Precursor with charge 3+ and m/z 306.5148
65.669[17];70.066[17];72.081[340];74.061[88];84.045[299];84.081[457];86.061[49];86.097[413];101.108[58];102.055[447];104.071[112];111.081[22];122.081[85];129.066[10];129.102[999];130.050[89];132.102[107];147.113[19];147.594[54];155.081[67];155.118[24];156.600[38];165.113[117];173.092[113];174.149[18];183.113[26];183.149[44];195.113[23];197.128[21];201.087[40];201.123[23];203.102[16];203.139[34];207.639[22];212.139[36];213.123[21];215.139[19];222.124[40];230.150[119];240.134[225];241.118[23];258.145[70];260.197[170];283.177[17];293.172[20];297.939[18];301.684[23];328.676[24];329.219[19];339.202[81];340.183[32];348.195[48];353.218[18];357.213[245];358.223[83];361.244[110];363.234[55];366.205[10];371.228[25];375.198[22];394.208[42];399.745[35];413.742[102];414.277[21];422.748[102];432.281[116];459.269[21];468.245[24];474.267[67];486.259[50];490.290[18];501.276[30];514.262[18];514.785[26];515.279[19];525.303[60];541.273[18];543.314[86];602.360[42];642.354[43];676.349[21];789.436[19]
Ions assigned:
132.10 y1
260.20 y2
361.24 y3
432.28 y4
789.44 y7
258.15 b2
357.21 b3
486.26 b4
207.64 y4-18(2+)
543.31 y5-18
240.13 b2-18
241.12 b2-17
339.20 b3-18
340.18 b3-17
468.25 b4-18
101.11 a1
230.15 a2
329.22 a3
459.27 parent(2+)
72.08 imm. V
74.06 imm. T
84.05 imm. E-18
84.08 imm. K-17
86.10 imm. L/I
102.06 imm. E
Call: KEVEATKL
Assignment confidence: 0.99
PTMs: none; Formula: C40H72N10O14; Bond coverage: 7 of 7; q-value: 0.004; From protein: Trichoplein keratin filament-binding protein (TCHP, Q9BT92); Location: 230-237; Taxon: Homo sapiens; Neutral mass: 916.523 Da

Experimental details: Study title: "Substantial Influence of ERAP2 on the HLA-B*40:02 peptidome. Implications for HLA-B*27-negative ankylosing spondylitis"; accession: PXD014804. The sample is from Homo sapiens. Recorded for this sample: strain: HMy2.C1R transfected with HLA-B*40:02; material: B lymphoblastoid cells; extract: HLA class I-bound peptides (W6/32 immunoaffinity, acid elution). Enzyme: none (no digestion step). Fragmentation was carried out by HCD, with Q Exactive as the instrument.